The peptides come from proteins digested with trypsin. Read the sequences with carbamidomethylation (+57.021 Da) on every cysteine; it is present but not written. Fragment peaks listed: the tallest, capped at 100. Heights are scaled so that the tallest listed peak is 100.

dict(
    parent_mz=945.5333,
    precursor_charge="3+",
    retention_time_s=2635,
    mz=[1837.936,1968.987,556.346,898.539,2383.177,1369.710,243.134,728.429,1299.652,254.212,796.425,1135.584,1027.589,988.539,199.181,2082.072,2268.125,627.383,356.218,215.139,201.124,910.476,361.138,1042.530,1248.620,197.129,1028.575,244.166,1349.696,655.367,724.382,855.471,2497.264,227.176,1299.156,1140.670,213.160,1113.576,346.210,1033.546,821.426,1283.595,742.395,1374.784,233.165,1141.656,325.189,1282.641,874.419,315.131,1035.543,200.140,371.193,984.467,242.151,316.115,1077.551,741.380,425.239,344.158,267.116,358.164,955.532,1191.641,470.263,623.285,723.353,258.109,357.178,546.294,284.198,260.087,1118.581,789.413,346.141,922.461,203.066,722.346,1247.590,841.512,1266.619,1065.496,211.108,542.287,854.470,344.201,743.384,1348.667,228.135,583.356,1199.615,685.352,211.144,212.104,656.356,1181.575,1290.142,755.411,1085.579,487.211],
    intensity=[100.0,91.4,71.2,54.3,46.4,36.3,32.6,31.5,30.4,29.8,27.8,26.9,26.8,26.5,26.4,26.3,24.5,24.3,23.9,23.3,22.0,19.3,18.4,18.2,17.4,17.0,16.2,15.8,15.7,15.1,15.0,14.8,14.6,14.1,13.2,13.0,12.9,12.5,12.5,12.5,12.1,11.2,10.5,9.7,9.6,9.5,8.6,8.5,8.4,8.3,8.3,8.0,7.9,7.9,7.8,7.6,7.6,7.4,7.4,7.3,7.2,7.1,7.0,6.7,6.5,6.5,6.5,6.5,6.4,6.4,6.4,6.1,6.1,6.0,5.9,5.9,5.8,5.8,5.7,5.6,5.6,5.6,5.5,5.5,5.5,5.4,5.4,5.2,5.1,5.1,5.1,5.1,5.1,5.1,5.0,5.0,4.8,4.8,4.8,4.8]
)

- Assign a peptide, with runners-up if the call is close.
  LLEDALSLEEAGAGLLVLEGITAPIAQK
Estimated confidence: confident, 98%

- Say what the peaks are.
  556.346: y5+; 898.539: y9+; 1369.710: b14+; 728.429: y7+; 1027.589: y10+; 199.181: a2+; 627.383: y6+; 356.218: b3+; 655.367: b6+; 724.382: b7-H2O+; 855.471: b8+; 227.176: b2+; 1140.670: y11+; 1113.576: b10+; 346.210: y3+; 742.395: b7+; 242.151: int(AGL); 316.115: int(EDA); 358.164: int(LED); 258.109: int(EAG); 284.198: int(GLL); 841.512: y8+; 542.287: b5+; 1085.579: a10+

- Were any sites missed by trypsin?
  Count: 0.

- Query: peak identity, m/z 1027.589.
  It is y10+ at m/z 1027.589: the last 10 residues (EGITAPIAQK), charge 1+.